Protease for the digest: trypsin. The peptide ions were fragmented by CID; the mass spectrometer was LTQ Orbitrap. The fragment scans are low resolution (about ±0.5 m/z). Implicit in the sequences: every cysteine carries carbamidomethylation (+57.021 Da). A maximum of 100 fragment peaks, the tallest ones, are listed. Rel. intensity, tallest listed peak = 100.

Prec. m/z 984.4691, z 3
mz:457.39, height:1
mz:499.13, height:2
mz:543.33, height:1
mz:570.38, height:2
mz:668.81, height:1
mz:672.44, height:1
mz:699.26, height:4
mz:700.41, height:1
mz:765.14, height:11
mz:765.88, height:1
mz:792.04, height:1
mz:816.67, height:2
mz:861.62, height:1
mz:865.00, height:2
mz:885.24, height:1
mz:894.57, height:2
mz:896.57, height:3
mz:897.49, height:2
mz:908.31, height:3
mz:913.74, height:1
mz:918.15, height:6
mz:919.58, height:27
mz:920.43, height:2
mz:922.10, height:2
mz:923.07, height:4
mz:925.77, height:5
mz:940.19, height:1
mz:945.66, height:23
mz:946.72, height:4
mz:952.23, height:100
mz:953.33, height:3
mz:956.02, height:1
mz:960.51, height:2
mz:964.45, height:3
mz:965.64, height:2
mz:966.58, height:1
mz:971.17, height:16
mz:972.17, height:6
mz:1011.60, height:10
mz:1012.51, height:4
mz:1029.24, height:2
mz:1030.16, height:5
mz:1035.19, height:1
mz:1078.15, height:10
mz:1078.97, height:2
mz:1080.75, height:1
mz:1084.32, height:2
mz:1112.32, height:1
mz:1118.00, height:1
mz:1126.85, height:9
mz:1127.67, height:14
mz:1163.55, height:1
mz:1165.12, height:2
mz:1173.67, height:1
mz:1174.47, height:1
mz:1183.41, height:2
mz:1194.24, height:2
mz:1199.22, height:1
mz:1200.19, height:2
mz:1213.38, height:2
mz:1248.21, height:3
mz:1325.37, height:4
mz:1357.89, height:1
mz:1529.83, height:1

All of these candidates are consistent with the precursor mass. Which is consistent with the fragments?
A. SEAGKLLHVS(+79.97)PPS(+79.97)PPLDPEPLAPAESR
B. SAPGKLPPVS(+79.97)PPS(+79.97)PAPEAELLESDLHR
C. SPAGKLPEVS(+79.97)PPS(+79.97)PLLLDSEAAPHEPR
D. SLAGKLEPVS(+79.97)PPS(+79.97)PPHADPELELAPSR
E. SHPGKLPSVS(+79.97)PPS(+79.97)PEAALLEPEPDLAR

Answer: D
Looking at matched b and y ions, we get 5 for A, 3 for B, 3 for C, 16 for D and 6 for E.

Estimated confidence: 98%
Identified fragments: 699.26 (b7), 700.41 (b7 M+1), 765.14 (y14++), 918.15 (y25+++), 922.10 (b18-H3PO4++), 923.07 (y26-H3PO4+++), 945.66 (y17++), 952.23 (p-H3PO4+++), 964.45 (b10-H3PO4), 965.64 (b10-H3PO4 M+1), 971.17 (b18++), 1011.60 (y9), 1012.51 (y9 M+1), 1029.24 (y18++), 1078.15 (y20-H3PO4++), 1084.32 (b20++), 1126.85 (y10 or y20++)